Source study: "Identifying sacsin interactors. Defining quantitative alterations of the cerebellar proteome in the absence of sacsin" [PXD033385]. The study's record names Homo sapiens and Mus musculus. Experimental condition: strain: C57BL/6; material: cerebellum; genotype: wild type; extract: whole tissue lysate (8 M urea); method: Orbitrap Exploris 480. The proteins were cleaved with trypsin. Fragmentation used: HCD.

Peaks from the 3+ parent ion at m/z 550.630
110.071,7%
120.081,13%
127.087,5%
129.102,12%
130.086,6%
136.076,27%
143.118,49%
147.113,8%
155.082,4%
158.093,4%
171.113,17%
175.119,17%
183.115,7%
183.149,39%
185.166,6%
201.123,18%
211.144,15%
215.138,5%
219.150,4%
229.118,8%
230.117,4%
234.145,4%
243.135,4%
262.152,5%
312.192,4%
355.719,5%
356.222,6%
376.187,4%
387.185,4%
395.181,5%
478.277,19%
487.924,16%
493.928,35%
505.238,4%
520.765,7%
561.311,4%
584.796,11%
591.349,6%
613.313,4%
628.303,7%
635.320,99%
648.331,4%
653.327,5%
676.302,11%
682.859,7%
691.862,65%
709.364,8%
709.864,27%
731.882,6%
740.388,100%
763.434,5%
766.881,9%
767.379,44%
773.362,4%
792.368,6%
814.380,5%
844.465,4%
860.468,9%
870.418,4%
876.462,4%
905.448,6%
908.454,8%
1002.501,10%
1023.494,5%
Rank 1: AVPLTQYQRDFGVR 0.99
Calculated monoisotopic mass: 1648.8685 Da; Intensity explained: 62%; Bond coverage: 7 of 13; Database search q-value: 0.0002; From protein: MAP6 domain-containing protein 1 (Map6d1, Q14BB9); Observed mass: 1648.868 Da
Peak labels:
110.071,7% none
120.081,13% immonium F
127.087,5% none
129.102,12% none
130.086,6% none
136.076,27% immonium Y
143.118,49% a(2)+
147.113,8% none
155.082,4% none
158.093,4% y(1)-NH3+
171.113,17% b(2)+
175.119,17% y(1)+
183.115,7% none
183.149,39% internal-PL-CO
185.166,6% none
201.123,18% none
211.144,15% internal-PL
215.138,5% internal-LT
219.150,4% none
229.118,8% none
230.117,4% none
234.145,4% none
243.135,4% none
262.152,5% none
312.192,4% internal-PLT
355.719,5% none
356.222,6% none
376.187,4% none
387.185,4% none
395.181,5% none
478.277,19% y(4)+
487.924,16% none
493.928,35% y(12)+++
505.238,4% none
520.765,7% y(8)++
561.311,4% none
584.796,11% y(9)++
591.349,6% none
613.313,4% none
628.303,7% none
635.320,99% y(10)++
648.331,4% none
653.327,5% none
676.302,11% none
682.859,7% y(11)-H2O++
691.862,65% y(11)++
709.364,8% none
709.864,27% none
731.882,6% y(12)-NH3++
740.388,100% y(12)++
763.434,5% none
766.881,9% none
767.379,44% none
773.362,4% none
792.368,6% none
814.380,5% none
844.465,4% none
860.468,9% none
870.418,4% none
876.462,4% none
905.448,6% none
908.454,8% none
1002.501,10% none
1023.494,5% y(8)-NH3+